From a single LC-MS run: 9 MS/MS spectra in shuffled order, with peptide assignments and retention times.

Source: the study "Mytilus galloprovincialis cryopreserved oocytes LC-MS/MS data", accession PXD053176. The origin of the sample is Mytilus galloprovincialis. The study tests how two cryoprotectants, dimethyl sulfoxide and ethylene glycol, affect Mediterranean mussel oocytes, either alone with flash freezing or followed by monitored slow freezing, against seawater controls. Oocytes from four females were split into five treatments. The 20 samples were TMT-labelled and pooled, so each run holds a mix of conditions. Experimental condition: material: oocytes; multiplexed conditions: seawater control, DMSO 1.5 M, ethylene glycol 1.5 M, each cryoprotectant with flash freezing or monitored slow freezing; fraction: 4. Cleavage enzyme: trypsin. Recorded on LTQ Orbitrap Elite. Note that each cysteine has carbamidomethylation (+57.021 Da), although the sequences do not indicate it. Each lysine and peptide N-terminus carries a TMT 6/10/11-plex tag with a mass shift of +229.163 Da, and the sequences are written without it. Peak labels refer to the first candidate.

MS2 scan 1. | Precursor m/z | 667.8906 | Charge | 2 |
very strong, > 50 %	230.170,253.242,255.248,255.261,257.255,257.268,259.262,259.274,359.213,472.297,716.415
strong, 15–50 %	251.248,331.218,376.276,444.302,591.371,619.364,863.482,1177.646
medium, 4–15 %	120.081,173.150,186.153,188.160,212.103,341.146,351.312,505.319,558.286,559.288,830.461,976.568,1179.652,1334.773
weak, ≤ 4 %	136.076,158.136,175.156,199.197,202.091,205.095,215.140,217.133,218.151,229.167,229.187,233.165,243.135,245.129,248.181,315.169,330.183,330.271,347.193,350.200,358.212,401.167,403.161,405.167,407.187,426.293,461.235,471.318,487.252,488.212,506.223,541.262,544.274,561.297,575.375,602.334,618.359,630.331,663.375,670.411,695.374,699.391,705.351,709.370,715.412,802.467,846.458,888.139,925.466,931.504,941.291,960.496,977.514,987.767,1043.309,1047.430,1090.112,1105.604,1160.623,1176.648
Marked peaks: y1 +K (376.28); y2 +E (505.32); y5 +FPN (863.48); y6 +I (976.57); b1 +E (359.21); b2 +I (472.30); b3 +F (619.36); b4 +P (716.42); b5 +N (830.46); y3-NH3 (602.33); y4-NH3 (699.39); y4-NH3++ (350.20); y5-NH3 (846.46); a1 (331.22); a2 (444.30); a3 (591.37); a5 (802.47); parent (1334.77); int PNE (341.15); int IFP (358.21); int FPNE (488.21); immonium F (120.08); intact tag (230.17)
Peptide: EIFPNEK
Match probability: 0.98
RT: 99.7 min

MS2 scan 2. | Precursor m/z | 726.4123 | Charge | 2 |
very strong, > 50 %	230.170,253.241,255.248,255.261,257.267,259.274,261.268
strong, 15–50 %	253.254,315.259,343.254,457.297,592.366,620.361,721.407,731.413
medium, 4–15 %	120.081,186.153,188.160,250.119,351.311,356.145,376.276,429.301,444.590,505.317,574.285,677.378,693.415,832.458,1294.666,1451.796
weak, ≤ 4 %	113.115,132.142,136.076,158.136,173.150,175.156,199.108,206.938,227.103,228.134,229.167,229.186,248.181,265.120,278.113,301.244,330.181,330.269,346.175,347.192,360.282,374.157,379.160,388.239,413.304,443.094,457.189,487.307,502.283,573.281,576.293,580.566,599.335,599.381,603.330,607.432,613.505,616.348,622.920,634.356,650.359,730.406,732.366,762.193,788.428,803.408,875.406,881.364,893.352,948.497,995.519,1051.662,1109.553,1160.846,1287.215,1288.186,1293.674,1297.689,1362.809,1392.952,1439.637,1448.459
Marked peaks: y1 +K (376.28); y2 +E (505.32); y3 +E (634.36); y4 +P (731.41); y5 +T (832.46); y6 +Y (995.52); b1 +L (343.25); b2 +N (457.30); b3 +Y (620.36); b4 +T (721.41); y2-H2O (487.31); y3-H2O (616.35); b3-NH3 (603.33); a1 (315.26); a2 (429.30); a3 (592.37); a4 (693.42); int PEE (356.15); int NYT (379.16); int TPEE (457.19); immonium Y (136.08); intact tag (230.17)
Peptide: LNYTPEEK
Match probability: 0.99
RT: 92.0 min

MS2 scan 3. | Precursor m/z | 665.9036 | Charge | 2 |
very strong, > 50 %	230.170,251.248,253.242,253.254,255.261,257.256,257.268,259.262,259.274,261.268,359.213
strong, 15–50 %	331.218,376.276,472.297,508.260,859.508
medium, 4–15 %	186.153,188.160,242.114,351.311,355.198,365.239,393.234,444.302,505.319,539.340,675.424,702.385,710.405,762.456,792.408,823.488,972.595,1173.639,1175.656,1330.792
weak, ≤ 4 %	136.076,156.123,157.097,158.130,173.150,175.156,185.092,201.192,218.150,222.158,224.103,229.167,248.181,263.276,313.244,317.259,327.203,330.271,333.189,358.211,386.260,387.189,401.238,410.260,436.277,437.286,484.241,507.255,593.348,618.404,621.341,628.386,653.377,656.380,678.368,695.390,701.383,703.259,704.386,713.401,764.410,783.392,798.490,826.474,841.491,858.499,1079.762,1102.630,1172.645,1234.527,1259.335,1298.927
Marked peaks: y1 +K (376.28); y2 +E (505.32); y3 +L (618.40); y4 +G (675.42); y5 +S (762.46); y6 +P (859.51); y7 +I (972.60); b1 +E (359.21); b2 +I (472.30); b4 +PS (656.38); b5 +G (713.40); y6-H2O (841.49); b5-H2O (695.39); a1 (331.22); a2 (444.30); a4 (628.39); parent (1330.79); int PSG-H2O (224.10); int PSG (242.11); int IPSG (355.20); int SGLE (387.19); int PSGLE (484.24); intact tag (230.17)
Peptide: EIPSGLEK
Match probability: 0.99
Probable co-eluting peptide: YDIGNYK [z=2] - b2 (508.26); y2 (539.34); b3 (621.34); y3 (653.38); b4 (678.37); y4 (710.41); b5 (792.41); y5 (823.49)
RT: 100.8 min

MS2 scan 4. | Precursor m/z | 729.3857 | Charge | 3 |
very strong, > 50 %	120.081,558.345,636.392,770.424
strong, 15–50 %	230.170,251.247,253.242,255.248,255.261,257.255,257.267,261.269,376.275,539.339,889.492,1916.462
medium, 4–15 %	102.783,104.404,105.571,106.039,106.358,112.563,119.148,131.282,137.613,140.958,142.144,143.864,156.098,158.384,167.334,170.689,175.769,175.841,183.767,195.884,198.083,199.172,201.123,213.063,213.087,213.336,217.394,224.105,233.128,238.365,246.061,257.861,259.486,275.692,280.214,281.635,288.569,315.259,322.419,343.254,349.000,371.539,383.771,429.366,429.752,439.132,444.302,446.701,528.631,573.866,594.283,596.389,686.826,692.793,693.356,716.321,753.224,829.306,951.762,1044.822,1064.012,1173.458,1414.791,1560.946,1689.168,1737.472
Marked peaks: y1 +K (376.28); y2 +Y (539.34); y3 +P (636.39); b1 +I (343.25); b2 +T (444.30); b3 +N (558.35); b5 +PD (770.42); a1 (315.26); immonium F (120.08); intact tag (230.17)
Peptide: ITNPDFFEDLEPYK
Match probability: 0.99
RT: 172.6 min

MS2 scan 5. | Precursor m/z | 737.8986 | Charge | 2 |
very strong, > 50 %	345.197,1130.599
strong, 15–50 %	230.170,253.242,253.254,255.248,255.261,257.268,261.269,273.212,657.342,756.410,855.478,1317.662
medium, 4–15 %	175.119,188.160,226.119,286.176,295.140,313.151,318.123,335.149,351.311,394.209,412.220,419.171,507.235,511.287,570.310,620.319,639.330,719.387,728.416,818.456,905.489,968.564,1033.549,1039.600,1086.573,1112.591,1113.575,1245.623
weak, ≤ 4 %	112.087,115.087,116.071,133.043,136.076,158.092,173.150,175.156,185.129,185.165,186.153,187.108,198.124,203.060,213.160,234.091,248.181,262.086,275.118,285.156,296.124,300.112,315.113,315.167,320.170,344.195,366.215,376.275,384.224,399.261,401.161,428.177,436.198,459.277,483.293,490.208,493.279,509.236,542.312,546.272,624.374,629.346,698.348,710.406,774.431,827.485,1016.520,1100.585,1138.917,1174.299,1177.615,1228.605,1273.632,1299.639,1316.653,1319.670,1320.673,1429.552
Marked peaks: y1 +R (175.12); y2 +C (335.15); y3 +T (436.20); y4 +A (507.24); y5 +I (620.32); y6 +V (719.39); y7 +V (818.46); y8 +S (905.49); y9 +Q (1033.55); y10 +P (1130.60); b1 +D (345.20); b3 +PQ (570.31); b4 +S (657.34); b5 +V (756.41); b6 +V (855.48); b7 +I (968.56); b8 +A (1039.60); y1-NH3 (158.09); y2-NH3 (318.12); y3-NH3 (419.17); y4-NH3 (490.21); y9-NH3 (1016.52); y10-H2O (1112.59); y10-NH3 (1113.58); b4-H2O (639.33); a3 (542.31); a4 (629.35); a5 (728.42); a6 (827.49); int IA (185.13); int VI-CO (185.17); int SV (187.11); int PQ-CO (198.12); int VI (213.16); int PQ (226.12); int TC-CO (234.09); int TC (262.09); int SVV (286.18); int PQS-H2O (295.14); int PQS (313.15); int QSV (315.17); int SVVI (399.26); int PQSV (412.22); int PQSVV (511.29); int PQSVVI (624.37); immonium R-NH3 (112.09); immonium C(cam) (133.04); intact tag (230.17)
Peptide: DPQSVVIATCR
Match probability: 0.99
RT: 90.0 min

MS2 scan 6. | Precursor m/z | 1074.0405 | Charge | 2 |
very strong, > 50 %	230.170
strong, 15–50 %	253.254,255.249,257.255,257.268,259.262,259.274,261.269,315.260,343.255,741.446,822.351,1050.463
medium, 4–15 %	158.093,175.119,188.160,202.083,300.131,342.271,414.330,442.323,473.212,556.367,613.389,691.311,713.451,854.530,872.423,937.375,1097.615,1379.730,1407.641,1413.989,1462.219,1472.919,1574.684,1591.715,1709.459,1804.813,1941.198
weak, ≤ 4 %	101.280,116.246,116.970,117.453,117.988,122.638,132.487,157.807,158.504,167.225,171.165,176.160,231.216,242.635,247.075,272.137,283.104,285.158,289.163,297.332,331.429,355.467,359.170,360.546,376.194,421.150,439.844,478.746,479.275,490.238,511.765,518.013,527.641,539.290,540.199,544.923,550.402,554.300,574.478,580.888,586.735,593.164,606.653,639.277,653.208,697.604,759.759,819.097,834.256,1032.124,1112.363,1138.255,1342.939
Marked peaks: y1 +R (175.12); y2 +N (289.16); y3 +S (376.19); y4 +N (490.24); y6 +NS (691.31); y7 +M (822.35); y8 +D (937.38); y9 +I (1050.46); y14 (1591.72); y16 +VN (1804.81); b1 +I (343.26); b2 +V (442.32); b3 +N (556.37); b4 +G (613.39); b5 +Q (741.45); b6 +L (854.53); b8 +QD (1097.62); y1-NH3 (158.09); y2-NH3 (272.14); y3-NH3 (359.17); y4-NH3 (473.21); y14-NH3 (1574.68); a1 (315.26); a2 (414.33); a5 (713.45); int NGQ (300.13); intact tag (230.17)
Peptide: IVNGQLQDIDMNSNSNR
Match probability: 0.99
RT: 113.2 min

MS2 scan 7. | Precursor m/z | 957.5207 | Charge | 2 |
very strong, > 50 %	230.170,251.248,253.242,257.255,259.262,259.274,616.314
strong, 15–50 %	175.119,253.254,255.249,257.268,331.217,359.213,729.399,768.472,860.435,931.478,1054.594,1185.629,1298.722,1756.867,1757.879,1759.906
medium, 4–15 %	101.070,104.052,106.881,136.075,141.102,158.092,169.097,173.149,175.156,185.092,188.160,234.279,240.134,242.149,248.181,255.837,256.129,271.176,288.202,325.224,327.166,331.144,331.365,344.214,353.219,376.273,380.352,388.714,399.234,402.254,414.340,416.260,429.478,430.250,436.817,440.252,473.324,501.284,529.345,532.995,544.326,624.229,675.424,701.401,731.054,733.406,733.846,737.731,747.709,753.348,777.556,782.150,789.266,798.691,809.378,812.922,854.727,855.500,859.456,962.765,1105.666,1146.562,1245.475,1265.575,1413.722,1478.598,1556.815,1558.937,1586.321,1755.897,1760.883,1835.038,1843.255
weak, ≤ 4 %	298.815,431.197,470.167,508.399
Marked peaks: y1 +R (175.12); y2 +L (288.20); y3 +Q (416.26); y4 +I (529.35); y7 +PAA (768.47); y8 +S (855.50); y10 +AQ (1054.59); y11 +M (1185.63); y12 +I (1298.72); b1 +E (359.21); b2 +A (430.25); b3 +A (501.28); b4 +D (616.31); b5 +I (729.40); b6 +M (860.44); b7 +A (931.48); b9 +QS (1146.56); y1-NH3 (158.09); y2-NH3 (271.18); y3-NH3 (399.23); a1 (331.22); a2 (402.25); a5 (701.40); int PAA (240.13); int SPA (256.13); int SPAA (327.17); int MAQ (331.14); int PAAI (353.22); int ADIM (431.20); immonium Q (101.07); immonium M (104.05); intact tag (230.17)
Peptide: EAADIMAQSPAAIQLR
Match probability: 0.99
RT: 131.2 min

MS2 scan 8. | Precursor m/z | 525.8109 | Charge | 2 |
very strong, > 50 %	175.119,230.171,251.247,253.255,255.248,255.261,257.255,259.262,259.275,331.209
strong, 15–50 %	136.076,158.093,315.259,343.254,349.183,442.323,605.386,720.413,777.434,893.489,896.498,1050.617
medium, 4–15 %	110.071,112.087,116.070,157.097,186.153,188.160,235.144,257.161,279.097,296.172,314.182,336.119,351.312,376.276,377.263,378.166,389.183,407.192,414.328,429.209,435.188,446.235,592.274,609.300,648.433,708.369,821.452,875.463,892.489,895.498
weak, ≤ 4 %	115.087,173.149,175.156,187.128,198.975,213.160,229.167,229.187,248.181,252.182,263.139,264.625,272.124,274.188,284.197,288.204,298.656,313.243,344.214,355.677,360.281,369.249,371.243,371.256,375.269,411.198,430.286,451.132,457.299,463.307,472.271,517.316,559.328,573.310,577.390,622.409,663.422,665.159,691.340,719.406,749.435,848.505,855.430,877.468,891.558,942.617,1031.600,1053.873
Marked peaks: y1 +R (175.12); y2 +V (274.19); y3 +G (331.21); y4 +D (446.24); y5 +Y (609.30); y6 +V (708.37); b1 +L (343.25); b2 +V (442.32); b3 +Y (605.39); b4 +D (720.41); b5 +G (777.43); y1-NH3 (158.09); y2-NH3 (257.16); y3-NH3 (314.18); y4-NH3 (429.21); y5-NH3 (592.27); y6-NH3 (691.34); a1 (315.26); a2 (414.33); a3 (577.39); a5 (749.44); parent (1050.62); int DGV (272.12); int YDG (336.12); int VYD (378.17); int VYDG (435.19); immonium R-NH3 (112.09); immonium Y (136.08); intact tag (230.17)
Peptide: LVYDGVR
Match probability: 0.99
RT: 90.5 min

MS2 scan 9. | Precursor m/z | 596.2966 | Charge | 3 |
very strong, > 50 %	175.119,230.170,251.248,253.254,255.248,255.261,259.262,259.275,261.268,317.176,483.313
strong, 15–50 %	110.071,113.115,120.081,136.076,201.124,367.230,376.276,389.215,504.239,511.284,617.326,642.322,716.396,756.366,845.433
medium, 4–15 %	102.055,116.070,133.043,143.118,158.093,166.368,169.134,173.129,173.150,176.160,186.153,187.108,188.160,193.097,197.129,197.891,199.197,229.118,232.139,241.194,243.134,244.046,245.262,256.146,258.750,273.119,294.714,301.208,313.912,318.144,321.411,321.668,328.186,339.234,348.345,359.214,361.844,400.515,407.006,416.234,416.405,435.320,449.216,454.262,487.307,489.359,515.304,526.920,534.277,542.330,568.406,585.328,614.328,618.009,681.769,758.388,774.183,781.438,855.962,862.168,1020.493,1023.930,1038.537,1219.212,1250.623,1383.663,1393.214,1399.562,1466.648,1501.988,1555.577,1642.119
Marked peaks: y1 +R (175.12); y3 +VD (389.22); y4 +D (504.24); y5 +L (617.33); y6 +V (716.40); y7 +E (845.43); b1 +H (367.23); b2 +S (454.26); b3 +G (511.28); b3++ (256.15); b4 +M (642.32); b4++ (321.67); b5 +N (756.37); y1-NH3 (158.09); y2-NH3 (273.12); a1 (339.23); a4 (614.33); int VLD (328.19); immonium E (102.06); immonium H (110.07); intact tag (230.17)
Peptide: HSGMNWEVLDVDR
Match probability: 0.99
RT: 111.8 min